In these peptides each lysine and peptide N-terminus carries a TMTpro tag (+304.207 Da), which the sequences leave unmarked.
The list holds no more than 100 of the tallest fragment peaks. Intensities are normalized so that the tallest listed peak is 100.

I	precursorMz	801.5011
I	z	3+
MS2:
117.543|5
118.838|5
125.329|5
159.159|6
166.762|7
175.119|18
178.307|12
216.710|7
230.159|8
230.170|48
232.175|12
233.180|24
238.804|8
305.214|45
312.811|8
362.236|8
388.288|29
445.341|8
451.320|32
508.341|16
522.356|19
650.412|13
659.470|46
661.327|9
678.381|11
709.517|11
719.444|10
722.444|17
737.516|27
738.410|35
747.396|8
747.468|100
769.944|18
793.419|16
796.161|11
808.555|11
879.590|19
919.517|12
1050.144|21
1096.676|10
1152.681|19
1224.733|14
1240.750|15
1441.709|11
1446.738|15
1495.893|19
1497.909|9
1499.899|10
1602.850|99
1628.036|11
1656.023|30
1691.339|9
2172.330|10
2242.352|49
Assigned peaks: 451.320 (y1), 522.356 (y2), 650.412 (y3), 747.468 (y4), 737.516 (b1), 808.555 (b2), 879.590 (b3), 1152.681 (b6), 1656.023 (b8), 709.517 (a1), 1628.036 (a8), 305.214 (tag ion)
Proposed peptide: KAASGEAKPQAK
Reliability: 99%
Competing matches: -
PTMs: only the fixed ones
Monoisotopic mass: 2401.4799 Da
Precursor error: +0.6 ppm
Matched intensity: 32%
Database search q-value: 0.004
Source protein: Histone H1.2 (H1-2, P15864)
Measured neutral mass: 2401.481 Da

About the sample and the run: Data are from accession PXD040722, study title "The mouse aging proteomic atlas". This one is from Mus musculus. Sample conditions: strain: C57BL/6J; genotype: wild type; mixed in run: ages 6, 15, 24 and 30 months. The digest was prepared with trypsin. Note that the instrument was Orbitrap Fusion Lumos.